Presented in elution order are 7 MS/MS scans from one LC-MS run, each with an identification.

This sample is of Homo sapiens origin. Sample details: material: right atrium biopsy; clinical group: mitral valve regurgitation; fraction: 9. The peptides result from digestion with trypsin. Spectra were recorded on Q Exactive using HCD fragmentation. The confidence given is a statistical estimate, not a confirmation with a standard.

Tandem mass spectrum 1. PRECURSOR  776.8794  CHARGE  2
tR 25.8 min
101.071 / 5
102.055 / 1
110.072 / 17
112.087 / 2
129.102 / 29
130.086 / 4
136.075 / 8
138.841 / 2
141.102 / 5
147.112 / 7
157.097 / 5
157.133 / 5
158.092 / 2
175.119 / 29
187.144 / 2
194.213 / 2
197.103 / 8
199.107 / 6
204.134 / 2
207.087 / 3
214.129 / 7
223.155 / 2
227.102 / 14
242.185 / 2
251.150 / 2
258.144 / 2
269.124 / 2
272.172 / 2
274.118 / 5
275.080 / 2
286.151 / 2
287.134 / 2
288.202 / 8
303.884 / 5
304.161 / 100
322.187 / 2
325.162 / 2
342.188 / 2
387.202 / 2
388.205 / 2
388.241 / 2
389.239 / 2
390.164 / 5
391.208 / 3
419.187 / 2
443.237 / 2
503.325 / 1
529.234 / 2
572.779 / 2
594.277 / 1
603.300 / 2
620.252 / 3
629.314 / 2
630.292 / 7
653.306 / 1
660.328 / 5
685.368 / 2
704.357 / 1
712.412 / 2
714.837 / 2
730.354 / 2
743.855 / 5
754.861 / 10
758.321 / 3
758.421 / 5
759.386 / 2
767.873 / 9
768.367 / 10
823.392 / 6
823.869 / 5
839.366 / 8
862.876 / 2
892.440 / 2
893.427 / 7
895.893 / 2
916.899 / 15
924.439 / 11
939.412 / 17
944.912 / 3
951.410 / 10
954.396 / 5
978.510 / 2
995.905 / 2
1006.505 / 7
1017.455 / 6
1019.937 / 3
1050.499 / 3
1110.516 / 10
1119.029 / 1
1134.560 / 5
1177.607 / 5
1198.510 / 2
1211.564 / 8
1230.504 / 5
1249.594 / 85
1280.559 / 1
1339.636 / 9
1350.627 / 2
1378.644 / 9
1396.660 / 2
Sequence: GRQTWTYLQDER [99%]
Interpreted peaks: 101.071 [imm(Q)], 102.055 [imm(E)], 112.087 [imm(R-NH3)], 136.075 [imm(Y)], 158.092 [y1-NH3], 175.119 [y1], 197.103 [b2-NH3], 214.129 [b2], 286.151 [y2-H2O], 287.134 [y2-NH3], 304.161 [y2], 325.162 [b3-NH3], 342.188 [b3], 419.187 [y3], 443.237 [b4], 529.234 [y4-H2O], 629.314 [b5], 660.328 [y5], 730.354 [b6], 767.873 [prec-H2O²⁺], 768.367 [prec-NH3²⁺], 823.392 [y6], 893.427 [b7], 924.439 [y7], 978.510 [a8], 1006.505 [b8], 1110.516 [y8], 1134.560 [b9], 1211.564 [y9], 1249.594 [b10], 1339.636 [y10], 1378.644 [b11]

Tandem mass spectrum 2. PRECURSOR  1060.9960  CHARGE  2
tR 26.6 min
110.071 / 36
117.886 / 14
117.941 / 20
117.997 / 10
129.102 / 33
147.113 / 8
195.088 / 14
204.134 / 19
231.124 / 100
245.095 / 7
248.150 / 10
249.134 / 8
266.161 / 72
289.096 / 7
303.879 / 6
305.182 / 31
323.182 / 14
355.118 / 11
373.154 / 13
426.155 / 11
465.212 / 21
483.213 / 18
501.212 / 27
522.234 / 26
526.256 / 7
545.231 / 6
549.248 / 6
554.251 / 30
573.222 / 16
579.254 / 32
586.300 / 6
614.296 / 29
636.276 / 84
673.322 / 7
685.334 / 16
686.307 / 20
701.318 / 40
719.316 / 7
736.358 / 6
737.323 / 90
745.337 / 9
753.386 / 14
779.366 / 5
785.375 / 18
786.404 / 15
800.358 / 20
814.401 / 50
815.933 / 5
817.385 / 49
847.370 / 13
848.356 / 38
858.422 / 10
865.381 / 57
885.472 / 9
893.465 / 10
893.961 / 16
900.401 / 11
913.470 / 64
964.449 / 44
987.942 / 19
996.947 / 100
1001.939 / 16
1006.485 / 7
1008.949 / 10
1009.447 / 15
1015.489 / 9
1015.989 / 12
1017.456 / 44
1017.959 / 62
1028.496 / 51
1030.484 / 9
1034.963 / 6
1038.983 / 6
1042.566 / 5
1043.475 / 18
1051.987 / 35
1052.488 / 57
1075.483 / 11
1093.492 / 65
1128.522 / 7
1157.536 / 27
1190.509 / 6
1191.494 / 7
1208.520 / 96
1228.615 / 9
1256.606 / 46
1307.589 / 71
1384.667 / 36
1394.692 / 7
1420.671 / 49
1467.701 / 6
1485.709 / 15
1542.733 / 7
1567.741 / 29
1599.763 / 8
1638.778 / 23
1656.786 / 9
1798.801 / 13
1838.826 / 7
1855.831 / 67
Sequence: KHGC[Carbamidomethyl]AFLVDEVQTGGGC[Carbamidomethyl]TGK [99%]
Interpreted peaks: 110.071 [imm(H)], 129.102 [y1-H2O], 147.113 [y1], 195.088 [HG internal], 204.134 [y2], 248.150 [b2-H2O], 249.134 [b2-NH3], 266.161 [b2], 289.096 [GC[Carbamidomethyl]A internal], 305.182 [y3], 323.182 [b3], 355.118 [HGC[Carbamidomethyl] internal], 426.155 [HGC[Carbamidomethyl]A internal], 465.212 [y4], 483.213 [b4], 522.234 [y5], 526.256 [a5], 554.251 [b5], 579.254 [y6], 636.276 [y7], 673.322 [a6], 701.318 [b6], 719.316 [y8-H2O], 737.323 [y8], 786.404 [a7], 814.401 [b7], 847.370 [y9-H2O], 848.356 [y9-NH3], 865.381 [y9], 885.472 [a8], 900.401 [b17-NH3²⁺], 913.470 [b8], 964.449 [y10], 987.942 [b19²⁺], 996.947 [y19²⁺], 1028.496 [b9], 1051.987 [prec-H2O²⁺], 1052.488 [prec-NH3²⁺], 1075.483 [y11-H2O], 1093.492 [y11], 1157.536 [b10], 1190.509 [y12-H2O], 1191.494 [y12-NH3], 1208.520 [y12], 1228.615 [a11], 1256.606 [b11], 1307.589 [y13], 1384.667 [b12], 1420.671 [y14], 1467.701 [b13-H2O], 1485.709 [b13], 1542.733 [b14], 1567.741 [y15], 1599.763 [b15], 1638.778 [y16], 1656.786 [b16], 1798.801 [y17], 1855.831 [y18]

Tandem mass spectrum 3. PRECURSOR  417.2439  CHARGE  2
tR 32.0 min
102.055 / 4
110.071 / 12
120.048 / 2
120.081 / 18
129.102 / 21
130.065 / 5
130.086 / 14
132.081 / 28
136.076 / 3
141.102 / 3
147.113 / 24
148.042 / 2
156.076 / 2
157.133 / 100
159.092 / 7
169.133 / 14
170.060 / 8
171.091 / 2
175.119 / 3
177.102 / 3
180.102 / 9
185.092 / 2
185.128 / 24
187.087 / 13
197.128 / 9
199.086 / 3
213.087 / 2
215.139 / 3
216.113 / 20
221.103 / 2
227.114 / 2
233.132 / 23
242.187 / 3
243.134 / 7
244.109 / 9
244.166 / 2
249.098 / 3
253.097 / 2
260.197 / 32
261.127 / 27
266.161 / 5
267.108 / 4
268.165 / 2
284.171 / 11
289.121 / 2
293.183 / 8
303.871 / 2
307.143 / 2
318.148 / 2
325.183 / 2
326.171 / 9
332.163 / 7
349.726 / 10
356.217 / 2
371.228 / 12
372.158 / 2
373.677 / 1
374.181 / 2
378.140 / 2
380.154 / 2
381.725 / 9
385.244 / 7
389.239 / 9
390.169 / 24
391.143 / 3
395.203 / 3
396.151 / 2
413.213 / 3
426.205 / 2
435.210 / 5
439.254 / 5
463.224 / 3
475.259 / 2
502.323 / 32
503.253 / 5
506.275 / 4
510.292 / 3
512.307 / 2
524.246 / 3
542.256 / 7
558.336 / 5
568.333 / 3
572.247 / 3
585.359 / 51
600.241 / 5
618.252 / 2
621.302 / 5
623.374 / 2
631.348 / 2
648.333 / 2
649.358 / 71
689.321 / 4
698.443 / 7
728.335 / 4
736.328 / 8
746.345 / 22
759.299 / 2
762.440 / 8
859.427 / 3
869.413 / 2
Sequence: ALM[Oxidation]LELK [99%]
Interpreted peaks: 102.055 [imm(E)], 129.102 [y1-H2O], 130.086 [y1-NH3], 147.113 [y1], 157.133 [a2], 185.128 [b2], 242.187 [y2-H2O], 260.197 [y2], 268.165 [b3-CH4SO], 293.183 [y5-CH4SO²⁺], 325.183 [y5²⁺], 332.163 [b3], 349.726 [y6-CH4SO²⁺], 356.217 [LEL internal], 371.228 [y3-H2O], 372.158 [M[Oxidation]LE-H2O internal], 381.725 [y6²⁺], 385.244 [prec-CH4SO²⁺], 389.239 [y3], 390.169 [M[Oxidation]LE internal], 502.323 [y4], 503.253 [LM[Oxidation]LE internal], 510.292 [b5-CH4SO], 585.359 [y5-CH4SO], 623.374 [b6-CH4SO], 631.348 [y5-H2O], 649.358 [y5], 698.443 [y6-CH4SO], 762.440 [y6]

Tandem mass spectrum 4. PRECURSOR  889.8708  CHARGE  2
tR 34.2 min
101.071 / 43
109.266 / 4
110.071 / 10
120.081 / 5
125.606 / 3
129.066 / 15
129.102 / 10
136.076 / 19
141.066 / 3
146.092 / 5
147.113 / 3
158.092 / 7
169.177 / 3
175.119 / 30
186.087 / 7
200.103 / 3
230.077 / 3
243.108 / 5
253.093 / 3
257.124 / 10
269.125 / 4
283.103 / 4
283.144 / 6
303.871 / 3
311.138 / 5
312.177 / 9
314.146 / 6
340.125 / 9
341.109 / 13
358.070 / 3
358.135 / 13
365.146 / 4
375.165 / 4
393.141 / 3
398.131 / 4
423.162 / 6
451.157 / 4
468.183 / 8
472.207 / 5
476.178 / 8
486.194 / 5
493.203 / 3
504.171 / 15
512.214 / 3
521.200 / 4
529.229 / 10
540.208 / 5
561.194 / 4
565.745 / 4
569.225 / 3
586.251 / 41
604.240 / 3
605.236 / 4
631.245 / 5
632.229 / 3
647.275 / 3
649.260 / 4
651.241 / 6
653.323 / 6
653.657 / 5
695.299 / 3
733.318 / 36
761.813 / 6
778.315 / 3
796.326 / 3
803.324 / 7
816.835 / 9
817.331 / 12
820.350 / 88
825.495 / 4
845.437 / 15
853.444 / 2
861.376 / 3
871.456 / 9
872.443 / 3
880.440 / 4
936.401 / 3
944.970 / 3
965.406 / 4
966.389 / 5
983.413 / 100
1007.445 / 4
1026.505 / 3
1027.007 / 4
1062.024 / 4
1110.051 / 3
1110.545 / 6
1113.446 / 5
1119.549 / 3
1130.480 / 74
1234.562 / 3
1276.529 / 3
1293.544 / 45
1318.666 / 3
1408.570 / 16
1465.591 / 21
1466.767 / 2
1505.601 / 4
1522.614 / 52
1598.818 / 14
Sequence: GAQGGDYFYSFGGC[Carbamidomethyl]HR [99%]
Interpreted peaks: 101.071 [a2], 110.071 [imm(H)], 120.081 [imm(F)], 129.066 [b2], 136.076 [imm(Y)], 158.092 [y1-NH3], 175.119 [y1], 186.087 [QG internal], 200.103 [AQ internal], 230.077 [GGD internal], 243.108 [QGG internal], 257.124 [b3], 283.144 [YF-CO internal], 311.138 [YF internal], 312.177 [y2], 314.146 [b4], 358.135 [QGGD internal], 393.141 [GGDY internal], 468.183 [b6-H2O], 472.207 [y3], 486.194 [b6], 529.229 [y4], 565.745 [y9²⁺], 569.225 [y5-NH3], 586.251 [y5], 631.245 [b7-H2O], 632.229 [b7-NH3], 647.275 [y10²⁺], 649.260 [b7], 733.318 [y6], 761.813 [y13²⁺], 778.315 [b8-H2O], 796.326 [b8], 803.324 [y7-NH3], 816.835 [y14-H2O²⁺], 817.331 [y14-NH3²⁺], 820.350 [y7], 965.406 [y8-H2O], 966.389 [y8-NH3], 983.413 [y8], 1113.446 [y9-NH3], 1130.480 [y9], 1276.529 [y10-NH3], 1293.544 [y10], 1408.570 [y11], 1465.591 [y12], 1505.601 [y13-NH3], 1522.614 [y13]

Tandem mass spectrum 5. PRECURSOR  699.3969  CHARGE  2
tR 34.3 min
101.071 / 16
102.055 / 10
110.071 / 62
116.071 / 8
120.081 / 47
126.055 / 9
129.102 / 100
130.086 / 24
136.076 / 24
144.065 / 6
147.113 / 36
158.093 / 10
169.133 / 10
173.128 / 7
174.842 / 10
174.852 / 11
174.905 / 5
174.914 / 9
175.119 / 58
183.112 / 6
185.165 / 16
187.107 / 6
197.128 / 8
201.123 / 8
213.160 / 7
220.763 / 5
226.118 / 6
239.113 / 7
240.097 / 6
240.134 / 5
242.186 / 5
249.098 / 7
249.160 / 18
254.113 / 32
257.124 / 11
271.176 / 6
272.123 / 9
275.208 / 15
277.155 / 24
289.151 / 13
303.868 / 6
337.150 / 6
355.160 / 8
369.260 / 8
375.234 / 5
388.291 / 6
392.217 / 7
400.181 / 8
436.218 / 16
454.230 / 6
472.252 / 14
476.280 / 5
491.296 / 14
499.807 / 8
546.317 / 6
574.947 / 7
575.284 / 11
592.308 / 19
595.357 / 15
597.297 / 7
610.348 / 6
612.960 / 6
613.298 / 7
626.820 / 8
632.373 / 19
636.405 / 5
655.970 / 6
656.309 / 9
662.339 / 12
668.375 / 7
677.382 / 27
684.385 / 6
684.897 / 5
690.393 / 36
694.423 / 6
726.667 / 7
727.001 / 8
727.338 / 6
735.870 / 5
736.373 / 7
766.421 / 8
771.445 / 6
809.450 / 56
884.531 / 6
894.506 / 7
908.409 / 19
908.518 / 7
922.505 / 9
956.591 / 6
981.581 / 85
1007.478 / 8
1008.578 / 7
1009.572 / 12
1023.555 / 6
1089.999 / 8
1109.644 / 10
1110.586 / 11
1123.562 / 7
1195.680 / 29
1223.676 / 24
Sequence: [Acetyl]-TQQPLRGVTSLR [99%]
Interpreted peaks: 101.071 [imm(Q)], 116.071 [a1], 144.065 [b1], 158.093 [y1-NH3], 175.119 [y1], 254.113 [b2-H2O], 271.176 [y2-NH3], 272.123 [b2], 375.234 [y3], 400.181 [b3], 476.280 [y4], 491.296 [y9-NH3²⁺], 499.807 [y9²⁺], 592.308 [b5-H2O], 632.373 [y6], 690.393 [prec-H2O²⁺], 766.421 [b6], 771.445 [y7-NH3], 884.531 [y8-NH3], 922.505 [b8], 981.581 [y9-NH3], 1023.555 [b9], 1109.644 [y10-NH3], 1110.586 [b10], 1195.680 [a11], 1223.676 [b11]

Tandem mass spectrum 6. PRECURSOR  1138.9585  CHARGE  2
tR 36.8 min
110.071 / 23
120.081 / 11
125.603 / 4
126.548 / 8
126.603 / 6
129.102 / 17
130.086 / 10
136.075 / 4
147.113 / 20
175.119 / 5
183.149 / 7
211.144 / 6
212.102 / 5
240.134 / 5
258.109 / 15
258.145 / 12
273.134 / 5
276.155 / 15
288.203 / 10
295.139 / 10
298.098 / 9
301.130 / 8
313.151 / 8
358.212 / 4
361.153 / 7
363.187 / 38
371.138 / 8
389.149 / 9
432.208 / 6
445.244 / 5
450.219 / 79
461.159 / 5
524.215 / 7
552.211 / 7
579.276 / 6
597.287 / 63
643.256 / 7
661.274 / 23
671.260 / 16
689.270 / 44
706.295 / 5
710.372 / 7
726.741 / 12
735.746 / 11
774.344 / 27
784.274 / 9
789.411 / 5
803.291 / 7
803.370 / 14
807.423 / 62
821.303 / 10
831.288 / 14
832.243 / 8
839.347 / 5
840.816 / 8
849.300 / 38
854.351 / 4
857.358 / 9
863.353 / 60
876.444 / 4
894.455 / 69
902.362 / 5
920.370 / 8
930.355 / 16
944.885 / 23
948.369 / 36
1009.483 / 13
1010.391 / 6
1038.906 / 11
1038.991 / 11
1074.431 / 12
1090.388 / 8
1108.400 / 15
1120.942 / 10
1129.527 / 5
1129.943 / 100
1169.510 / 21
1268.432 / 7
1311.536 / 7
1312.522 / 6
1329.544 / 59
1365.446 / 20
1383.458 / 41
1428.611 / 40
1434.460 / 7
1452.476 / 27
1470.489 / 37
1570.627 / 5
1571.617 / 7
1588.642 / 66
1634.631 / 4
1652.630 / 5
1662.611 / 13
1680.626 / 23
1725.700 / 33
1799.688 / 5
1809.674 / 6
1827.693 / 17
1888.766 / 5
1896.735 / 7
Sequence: EAGMYHC[Carbamidomethyl]VC[Carbamidomethyl]C[Carbamidomethyl]DSPLFSSEK [99%]
Interpreted peaks: 110.071 [imm(H)], 120.081 [imm(F)], 129.102 [y1-H2O], 130.086 [y1-NH3], 136.075 [imm(Y)], 147.113 [y1], 183.149 [PL-CO internal], 211.144 [PL internal], 258.109 [b3], 258.145 [y2-H2O], 273.134 [YH-CO internal], 276.155 [y2], 298.098 [HC[Carbamidomethyl] internal], 301.130 [YH internal], 358.212 [PLF internal], 361.153 [a4], 363.187 [y3], 371.138 [b4-H2O], 389.149 [b4], 432.208 [y4-H2O], 445.244 [SPLF internal], 450.219 [y4], 461.159 [YHC[Carbamidomethyl] internal], 524.215 [a5], 552.211 [b5], 579.276 [y5-H2O], 597.287 [y5], 661.274 [a6], 671.260 [b6-H2O], 689.270 [b6], 706.295 [y12-NH3²⁺], 710.372 [y6], 726.741 [b12-H2O²⁺], 735.746 [b12²⁺], 784.274 [b13²⁺], 789.411 [y7-H2O], 807.423 [y7], 821.303 [a7], 831.288 [b7-H2O], 840.816 [b14²⁺], 849.300 [b7], 854.351 [y14-H2O²⁺], 863.353 [y14²⁺], 876.444 [y8-H2O], 894.455 [y8], 920.370 [a8], 930.355 [b8-H2O], 944.885 [y15²⁺], 948.369 [b8], 1009.483 [y9], 1074.431 [y18²⁺], 1090.388 [b9-H2O], 1108.400 [b9], 1129.943 [prec-H2O²⁺], 1169.510 [y10], 1268.432 [b10], 1311.536 [y11-H2O], 1312.522 [y11-NH3], 1329.544 [y11], 1365.446 [b11-H2O], 1383.458 [b11], 1428.611 [y12], 1452.476 [b12-H2O], 1470.489 [b12], 1570.627 [y13-H2O], 1571.617 [y13-NH3], 1588.642 [y13], 1652.630 [a14], 1662.611 [b14-H2O], 1680.626 [b14], 1725.700 [y14], 1799.688 [a15], 1809.674 [b15-H2O], 1827.693 [b15], 1888.766 [y15]

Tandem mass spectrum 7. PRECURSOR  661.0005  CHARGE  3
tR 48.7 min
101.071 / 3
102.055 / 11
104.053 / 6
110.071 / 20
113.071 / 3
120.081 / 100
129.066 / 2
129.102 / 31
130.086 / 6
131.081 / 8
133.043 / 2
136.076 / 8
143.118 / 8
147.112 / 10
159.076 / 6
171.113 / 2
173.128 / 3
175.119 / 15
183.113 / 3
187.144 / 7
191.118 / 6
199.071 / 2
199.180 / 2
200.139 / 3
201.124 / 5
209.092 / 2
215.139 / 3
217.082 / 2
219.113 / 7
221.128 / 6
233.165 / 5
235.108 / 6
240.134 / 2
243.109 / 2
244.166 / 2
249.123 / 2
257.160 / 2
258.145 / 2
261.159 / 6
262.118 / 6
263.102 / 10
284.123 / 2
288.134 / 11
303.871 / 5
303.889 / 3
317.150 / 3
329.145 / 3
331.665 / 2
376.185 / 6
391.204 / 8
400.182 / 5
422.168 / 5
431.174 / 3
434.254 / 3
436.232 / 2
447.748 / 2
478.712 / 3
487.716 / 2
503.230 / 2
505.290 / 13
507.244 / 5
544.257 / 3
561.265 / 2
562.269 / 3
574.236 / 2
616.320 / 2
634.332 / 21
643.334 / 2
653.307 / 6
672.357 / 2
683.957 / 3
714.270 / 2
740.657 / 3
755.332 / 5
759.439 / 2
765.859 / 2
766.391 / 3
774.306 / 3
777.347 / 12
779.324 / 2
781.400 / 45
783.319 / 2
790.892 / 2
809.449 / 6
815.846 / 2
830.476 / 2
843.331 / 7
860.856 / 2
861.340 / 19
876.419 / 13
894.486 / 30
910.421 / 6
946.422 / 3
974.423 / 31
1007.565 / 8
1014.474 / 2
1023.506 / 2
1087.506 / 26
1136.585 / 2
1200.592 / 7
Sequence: DRPM[Oxidation]EESLLLFEAMRK [99%]
Interpreted peaks: 102.055 [imm(E)], 104.053 [imm(M)], 120.081 [imm(F)], 129.102 [y1-H2O], 130.086 [y1-NH3], 147.112 [y1], 173.128 [SL-CO internal], 183.113 [SL-H2O internal], 199.071 [ES-H2O internal], 201.124 [SL internal], 217.082 [ES internal], 233.165 [LF-CO internal], 261.159 [LF internal], 391.204 [y6²⁺], 422.168 [b7-H2O²⁺], 431.174 [b7²⁺], 434.254 [y3], 447.748 [y7²⁺], 478.712 [b8-H2O²⁺], 487.716 [b8²⁺], 505.290 [y4], 544.257 [b9²⁺], 616.320 [y5-H2O], 634.332 [y5], 765.859 [b13-NH3²⁺], 774.306 [b6], 781.400 [y6], 843.331 [b7-H2O], 861.340 [b7], 894.486 [y7], 910.421 [b8-CH4SO], 946.422 [a8], 974.423 [b8], 1007.565 [y8], 1023.506 [b9-CH4SO], 1087.506 [b9], 1200.592 [b10]